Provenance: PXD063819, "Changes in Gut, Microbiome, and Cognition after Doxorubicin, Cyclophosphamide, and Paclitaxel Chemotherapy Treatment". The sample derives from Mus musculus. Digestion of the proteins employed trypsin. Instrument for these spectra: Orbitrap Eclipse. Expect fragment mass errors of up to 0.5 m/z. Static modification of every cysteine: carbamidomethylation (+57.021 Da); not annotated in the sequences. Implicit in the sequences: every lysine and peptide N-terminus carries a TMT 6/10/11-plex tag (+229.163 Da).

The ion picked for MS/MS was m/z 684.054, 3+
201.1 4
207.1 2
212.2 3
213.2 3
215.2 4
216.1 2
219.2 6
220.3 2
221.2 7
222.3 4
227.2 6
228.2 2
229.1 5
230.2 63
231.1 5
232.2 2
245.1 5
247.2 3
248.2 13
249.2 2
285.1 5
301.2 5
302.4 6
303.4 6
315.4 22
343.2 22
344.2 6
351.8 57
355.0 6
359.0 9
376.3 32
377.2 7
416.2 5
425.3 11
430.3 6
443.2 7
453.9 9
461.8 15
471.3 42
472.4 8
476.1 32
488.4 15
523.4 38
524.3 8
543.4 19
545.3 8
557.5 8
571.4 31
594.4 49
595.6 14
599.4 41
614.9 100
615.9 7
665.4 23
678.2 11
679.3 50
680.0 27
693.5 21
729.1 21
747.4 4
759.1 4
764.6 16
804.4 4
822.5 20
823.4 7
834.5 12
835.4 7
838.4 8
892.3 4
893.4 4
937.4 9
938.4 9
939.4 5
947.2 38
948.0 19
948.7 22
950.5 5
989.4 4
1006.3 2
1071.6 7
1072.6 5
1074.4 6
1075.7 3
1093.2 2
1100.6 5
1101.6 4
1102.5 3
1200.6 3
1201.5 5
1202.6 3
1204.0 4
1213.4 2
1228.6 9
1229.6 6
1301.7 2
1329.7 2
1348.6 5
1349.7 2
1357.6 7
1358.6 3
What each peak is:
376.3: y1
523.4: y2
594.4: y3
693.5: y4
822.5: y5
937.4: y6
1100.6: y7
1348.6: y9
351.8: b2^2
425.3: b3^2
950.5: b4
476.1: b4^2
557.5: b5^2
1228.6: b6
614.9: b6^2
679.3: b7^2
729.1: b8^2
764.6: b9^2
804.4: y5-H2O
678.2: precursor-H2O^3
377.2: y1 M+1
524.3: y2 M+1
595.6: y3 M+1
823.4: y5 M+1
1101.6: y7 M+1
1229.6: b6 M+1
1349.7: y9 M+1
Candidate: KDFTYDEVAFK, probability 0.99
Mods: only the fixed ones | Formula: C88[13C]12H151N16[15N]3O26 | Monoisotopic mass: 2049.1391 Da | Share of listed intensity explained: 45% | Cleavages seen: 9 of 10 | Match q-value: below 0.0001 | Taxon: Mus musculus | Order not shown by the fragments: K1-D2